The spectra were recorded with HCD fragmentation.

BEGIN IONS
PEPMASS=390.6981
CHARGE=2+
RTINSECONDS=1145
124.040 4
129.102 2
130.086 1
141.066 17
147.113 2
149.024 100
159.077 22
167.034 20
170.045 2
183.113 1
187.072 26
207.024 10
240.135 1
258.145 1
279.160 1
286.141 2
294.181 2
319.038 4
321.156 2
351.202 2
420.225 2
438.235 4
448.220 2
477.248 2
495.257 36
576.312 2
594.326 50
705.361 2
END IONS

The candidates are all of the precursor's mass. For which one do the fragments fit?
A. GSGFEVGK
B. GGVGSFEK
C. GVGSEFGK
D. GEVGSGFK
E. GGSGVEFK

D; GEVGSGFK. Number of matched b and y ions: 1 for A, 1 for B, 2 for C, 8 for D and 2 for E.

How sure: confident
Explained peaks: y_1-H2O 129.102 | y_1-NH3 130.086 | y_1 147.113 | a_2 159.077 | b_2 187.072 | a_3 258.145 | b_3 286.141 | y_2 294.181 | y_3 351.202 | y_4-H2O 420.225 | y_4 438.235 | y_5-H2O 477.248 | y_5 495.257 | y_6-H2O 576.312 | y_6 594.326 | y_7-H2O 705.361